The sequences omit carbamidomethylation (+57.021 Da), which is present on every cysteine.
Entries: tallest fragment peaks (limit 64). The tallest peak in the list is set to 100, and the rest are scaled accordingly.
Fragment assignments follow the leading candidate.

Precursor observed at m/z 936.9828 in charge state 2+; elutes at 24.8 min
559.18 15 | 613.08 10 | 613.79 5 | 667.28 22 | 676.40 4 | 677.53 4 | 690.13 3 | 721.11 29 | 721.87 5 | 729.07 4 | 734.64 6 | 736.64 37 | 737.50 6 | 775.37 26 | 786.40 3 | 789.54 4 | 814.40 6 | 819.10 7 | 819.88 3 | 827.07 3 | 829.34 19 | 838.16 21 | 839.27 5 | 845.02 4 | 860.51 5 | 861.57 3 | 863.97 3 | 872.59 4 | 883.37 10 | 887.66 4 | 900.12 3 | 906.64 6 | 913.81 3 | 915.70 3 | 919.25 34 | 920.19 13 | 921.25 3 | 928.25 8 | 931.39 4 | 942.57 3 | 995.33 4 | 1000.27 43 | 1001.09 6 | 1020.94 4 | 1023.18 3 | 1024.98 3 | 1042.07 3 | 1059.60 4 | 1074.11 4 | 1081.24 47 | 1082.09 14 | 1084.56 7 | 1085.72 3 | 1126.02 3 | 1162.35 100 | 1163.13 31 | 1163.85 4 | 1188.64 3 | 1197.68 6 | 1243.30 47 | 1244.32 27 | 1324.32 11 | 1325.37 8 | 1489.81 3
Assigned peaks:
- y6, 676.40
- y7, 789.54
- y8, 860.51
- y9, 931.39
- y10, 1059.60
- y11, 1188.64
- y14, 1489.81
- y15++, 819.10
- y16++, 887.66
- b7, 814.40
- b8, 942.57
- b10, 1084.56
- b11, 1197.68
- y14-H2O++, 736.64
- b6-H2O, 667.28
- a7, 786.40
- y8 iso1, 861.57
- b10 iso1, 1085.72
Likeliest peptide: VHFTAEEKAAITNAWGK
Assignment confidence: 0.90
Mods: none; Monoisotopic mass: 1871.9530 Da; Intensity explained: 17%; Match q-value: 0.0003; Measured neutral mass: 1871.951 Da; Residues whose order the peaks leave open: T4-E6, T12-K17

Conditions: Sample origin: Equus caballus. Cleavage enzyme: trypsin. Note that the instrument was Orbitrap Fusion. Fragment m/z values are accurate only to about 0.5.